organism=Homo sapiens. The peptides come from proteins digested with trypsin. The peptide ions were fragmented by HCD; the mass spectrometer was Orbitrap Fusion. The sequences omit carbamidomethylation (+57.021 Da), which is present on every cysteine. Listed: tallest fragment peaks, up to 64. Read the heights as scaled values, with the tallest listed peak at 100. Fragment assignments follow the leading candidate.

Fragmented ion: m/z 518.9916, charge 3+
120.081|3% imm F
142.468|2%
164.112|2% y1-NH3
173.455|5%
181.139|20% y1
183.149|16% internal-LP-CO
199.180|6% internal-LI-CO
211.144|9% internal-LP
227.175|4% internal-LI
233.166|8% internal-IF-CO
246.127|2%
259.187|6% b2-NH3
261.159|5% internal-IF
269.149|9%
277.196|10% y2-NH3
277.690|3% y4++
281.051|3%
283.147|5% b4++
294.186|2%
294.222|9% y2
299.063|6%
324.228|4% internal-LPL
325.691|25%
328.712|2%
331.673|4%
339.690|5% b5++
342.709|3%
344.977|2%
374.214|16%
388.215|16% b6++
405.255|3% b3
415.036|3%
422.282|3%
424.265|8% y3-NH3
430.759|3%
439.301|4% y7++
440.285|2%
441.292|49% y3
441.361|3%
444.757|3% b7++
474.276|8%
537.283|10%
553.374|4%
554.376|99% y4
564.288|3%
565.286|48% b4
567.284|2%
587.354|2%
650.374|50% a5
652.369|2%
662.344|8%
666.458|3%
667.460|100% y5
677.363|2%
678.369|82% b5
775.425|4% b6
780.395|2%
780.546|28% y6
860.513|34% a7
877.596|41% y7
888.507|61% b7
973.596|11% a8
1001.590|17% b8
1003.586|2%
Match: LR(+6.02)ECLPLIIFLR(+6.02) [very strong]
Mods: a heavy SILAC label on R2 and a heavy SILAC label on R12
Precursor error: +0.7 ppm
Intensity explained: 84%
Bond coverage: 9 of 11
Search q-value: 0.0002
Order not fixed by the main ion series: L1-E3